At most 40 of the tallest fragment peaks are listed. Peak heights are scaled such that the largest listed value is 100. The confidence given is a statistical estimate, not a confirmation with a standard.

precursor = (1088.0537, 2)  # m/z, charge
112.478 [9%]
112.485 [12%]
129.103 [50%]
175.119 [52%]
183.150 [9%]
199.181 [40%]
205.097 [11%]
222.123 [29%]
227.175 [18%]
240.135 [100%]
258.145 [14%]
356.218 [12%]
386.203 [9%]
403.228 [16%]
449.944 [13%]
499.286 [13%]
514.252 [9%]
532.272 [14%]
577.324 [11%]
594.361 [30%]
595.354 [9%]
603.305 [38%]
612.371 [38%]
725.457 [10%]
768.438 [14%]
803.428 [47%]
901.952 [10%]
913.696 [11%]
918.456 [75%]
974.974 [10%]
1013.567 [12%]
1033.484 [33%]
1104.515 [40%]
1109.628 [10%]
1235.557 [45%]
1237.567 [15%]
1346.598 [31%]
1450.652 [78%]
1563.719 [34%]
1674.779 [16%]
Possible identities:
- LIEKQISQMADDTVAELDR, 99%
PTMs: none | Protein: Ribosome-recycling factor, mitochondrial (MRRF, Q96E11) | Order taken from the database: K4-Q5, S7-Q8, T13-V14, L17-D18
Annotated peaks:
y1 175.119
a2 199.181
b2 227.175
EK-H2O internal 240.135
EK internal 258.145
b3 356.218
y3-NH3 386.203
y3 403.228
IEKQ internal 499.286
y4-H2O 514.252
y4 532.272
b5-H2O 594.361
b5-NH3 595.354
y5 603.305
b5 612.371
b6 725.457
y7 803.428
y8 918.456
y17++ 974.974
y9 1033.484
y10 1104.515
y11 1235.557
y12-NH3 1346.598
y13 1450.652
y14 1563.719
y15-NH3 1674.779

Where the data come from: The sample analysed here came from Homo sapiens. The proteins were cleaved with trypsin. Fragmentation by HCD.